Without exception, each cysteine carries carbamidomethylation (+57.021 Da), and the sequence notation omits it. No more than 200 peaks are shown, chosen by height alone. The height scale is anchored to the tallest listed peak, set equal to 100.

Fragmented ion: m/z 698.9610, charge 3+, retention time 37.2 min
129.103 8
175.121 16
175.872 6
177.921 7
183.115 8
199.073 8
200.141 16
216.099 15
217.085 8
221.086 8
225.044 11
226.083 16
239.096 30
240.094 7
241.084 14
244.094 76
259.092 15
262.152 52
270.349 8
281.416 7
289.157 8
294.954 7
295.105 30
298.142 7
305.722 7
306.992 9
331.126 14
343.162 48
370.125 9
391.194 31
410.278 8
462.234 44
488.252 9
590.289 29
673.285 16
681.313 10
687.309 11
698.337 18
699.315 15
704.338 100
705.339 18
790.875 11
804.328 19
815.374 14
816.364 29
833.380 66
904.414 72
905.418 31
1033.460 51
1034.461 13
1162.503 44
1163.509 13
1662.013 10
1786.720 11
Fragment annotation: y1 = 175.121; y2 = 262.152; y3 = 391.194; y4 = 462.234; y5 = 590.289; y6 = 704.338; y7 = 833.380; y8 = 904.414; y9 = 1033.460; y10 = 1162.503; b2 = 244.094; b3 = 343.162; b6 = 673.285; b7 = 804.328; y6-17 = 687.309; y7-18 = 815.374; y7-17 = 816.364; b2-18 = 226.083; a2 = 216.099; internal SE-18 = 199.073; internal SE = 217.085; internal EE-18 = 241.084; internal EE = 259.092; internal SEN = 331.126; y6 isotope = 705.339; y8 isotope = 905.418; y9 isotope = 1034.461; y10 isotope = 1163.509
Candidate sequences:
1. NEVSENMEEEAENQAESR, probability 99%
Elemental formula: C80H127N25O39S
Monoisotopic mass: 2093.8444 Da
Mass error: +8.0 ppm
Backbone bonds with an ion: 14 of 17
Organism: Homo sapiens
Neutral mass: 2093.861 Da
Residues the ladder does not order: N1-E2, S4-N6

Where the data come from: The biological source of the sample is Homo sapiens. Fragmentation method: HCD.